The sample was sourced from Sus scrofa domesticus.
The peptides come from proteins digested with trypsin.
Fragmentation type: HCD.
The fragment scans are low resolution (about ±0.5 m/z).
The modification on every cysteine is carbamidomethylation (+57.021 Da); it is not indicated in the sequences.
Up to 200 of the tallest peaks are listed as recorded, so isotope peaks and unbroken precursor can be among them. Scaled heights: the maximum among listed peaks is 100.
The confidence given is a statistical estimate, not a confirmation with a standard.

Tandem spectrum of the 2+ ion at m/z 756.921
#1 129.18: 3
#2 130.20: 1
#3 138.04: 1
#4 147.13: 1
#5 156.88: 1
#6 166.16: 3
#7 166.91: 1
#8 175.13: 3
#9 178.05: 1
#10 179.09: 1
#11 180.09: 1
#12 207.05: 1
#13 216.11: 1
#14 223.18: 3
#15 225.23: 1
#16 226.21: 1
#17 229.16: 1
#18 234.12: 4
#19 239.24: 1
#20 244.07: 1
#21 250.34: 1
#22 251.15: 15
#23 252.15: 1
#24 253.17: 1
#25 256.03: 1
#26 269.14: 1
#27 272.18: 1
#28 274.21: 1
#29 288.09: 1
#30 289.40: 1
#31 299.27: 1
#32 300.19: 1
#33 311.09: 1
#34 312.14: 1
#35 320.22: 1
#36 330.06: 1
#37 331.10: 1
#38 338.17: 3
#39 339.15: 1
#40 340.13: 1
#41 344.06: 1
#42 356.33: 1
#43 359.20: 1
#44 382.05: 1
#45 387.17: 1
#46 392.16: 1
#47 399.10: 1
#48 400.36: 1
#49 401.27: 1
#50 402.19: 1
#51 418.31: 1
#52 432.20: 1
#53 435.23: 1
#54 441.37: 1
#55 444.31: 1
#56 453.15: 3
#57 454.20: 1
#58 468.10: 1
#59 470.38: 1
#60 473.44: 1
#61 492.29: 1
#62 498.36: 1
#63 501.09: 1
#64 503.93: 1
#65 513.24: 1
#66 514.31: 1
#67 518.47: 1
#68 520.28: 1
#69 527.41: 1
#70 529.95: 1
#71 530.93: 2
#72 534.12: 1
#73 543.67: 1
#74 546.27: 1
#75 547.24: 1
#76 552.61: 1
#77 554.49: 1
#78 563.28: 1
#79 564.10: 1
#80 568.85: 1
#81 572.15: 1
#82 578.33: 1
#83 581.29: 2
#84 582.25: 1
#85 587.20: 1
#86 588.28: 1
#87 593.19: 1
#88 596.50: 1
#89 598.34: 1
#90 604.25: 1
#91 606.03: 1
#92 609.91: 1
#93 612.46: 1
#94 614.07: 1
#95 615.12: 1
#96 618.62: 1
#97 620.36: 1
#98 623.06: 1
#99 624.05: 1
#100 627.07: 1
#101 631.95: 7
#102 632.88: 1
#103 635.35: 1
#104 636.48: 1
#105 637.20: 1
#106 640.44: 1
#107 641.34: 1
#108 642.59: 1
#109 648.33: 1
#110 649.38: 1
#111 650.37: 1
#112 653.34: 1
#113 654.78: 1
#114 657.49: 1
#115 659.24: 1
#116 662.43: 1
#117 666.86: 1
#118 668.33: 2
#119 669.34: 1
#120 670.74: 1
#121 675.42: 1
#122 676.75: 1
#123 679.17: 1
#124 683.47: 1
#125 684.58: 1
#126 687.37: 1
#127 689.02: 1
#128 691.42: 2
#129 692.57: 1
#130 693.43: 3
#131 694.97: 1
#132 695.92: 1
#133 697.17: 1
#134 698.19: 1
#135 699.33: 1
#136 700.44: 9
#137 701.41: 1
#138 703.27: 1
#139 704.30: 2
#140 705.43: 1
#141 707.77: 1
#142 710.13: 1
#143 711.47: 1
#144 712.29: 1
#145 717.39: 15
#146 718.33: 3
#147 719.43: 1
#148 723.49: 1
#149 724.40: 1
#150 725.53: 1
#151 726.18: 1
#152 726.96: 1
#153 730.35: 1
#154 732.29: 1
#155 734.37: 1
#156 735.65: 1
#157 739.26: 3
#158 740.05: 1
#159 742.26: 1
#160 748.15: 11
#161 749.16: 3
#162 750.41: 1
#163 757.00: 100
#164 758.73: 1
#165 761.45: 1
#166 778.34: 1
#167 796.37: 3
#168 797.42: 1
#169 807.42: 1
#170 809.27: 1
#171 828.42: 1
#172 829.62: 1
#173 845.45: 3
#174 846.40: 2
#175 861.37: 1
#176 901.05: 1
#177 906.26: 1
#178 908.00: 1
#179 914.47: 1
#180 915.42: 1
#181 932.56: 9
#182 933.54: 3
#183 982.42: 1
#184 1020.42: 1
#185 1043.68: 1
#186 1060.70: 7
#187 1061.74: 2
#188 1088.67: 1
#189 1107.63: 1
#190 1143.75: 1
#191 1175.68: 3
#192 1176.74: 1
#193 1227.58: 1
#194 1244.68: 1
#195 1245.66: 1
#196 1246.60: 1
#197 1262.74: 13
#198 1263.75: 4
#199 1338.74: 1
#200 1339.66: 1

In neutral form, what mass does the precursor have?
In daltons, 1511.827, from (m/z − 1.00728) × 2.

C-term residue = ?
Arginine, R.

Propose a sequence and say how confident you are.
LHSDKSKPGQFIR
Probability: 99%

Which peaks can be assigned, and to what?
y1 (175.13); y5 (620.36); y6 (717.39); y7 (845.45); y8 (932.56); y9 (1060.70); y10 (1175.68); y11 (1262.74); y11 2+ (631.95); y12 2+ (700.44); b2 (251.15); b3 (338.17); b4 (453.15); b5 (581.29); b6 (668.33); b7 (796.37); b12 (1338.74); y4-NH3 (546.27); y11-H2O (1244.68); y12-H2O 2+ (691.42); b2-NH3 (234.12); b3-H2O (320.22); b6-H2O (650.37); a2 (223.18); prec-H2O 2+ (748.15); b4 isotope (454.20); b5 isotope (582.25); b6 isotope (669.34); y6 isotope (718.33); b7 isotope (797.42); y7 isotope (846.40); y9 isotope (1061.74); y10 isotope (1176.74); y11-H2O isotope (1245.66); y11 isotope (1263.75); b12 isotope (1339.66)

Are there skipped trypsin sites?
1 in total, after K5.

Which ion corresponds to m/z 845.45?
Peak at m/z 845.45, assigned y7: the last 7 residues (KPGQFIR), charge 1+.

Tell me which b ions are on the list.
b2, b3, b4, b5, b6, b7 and b12.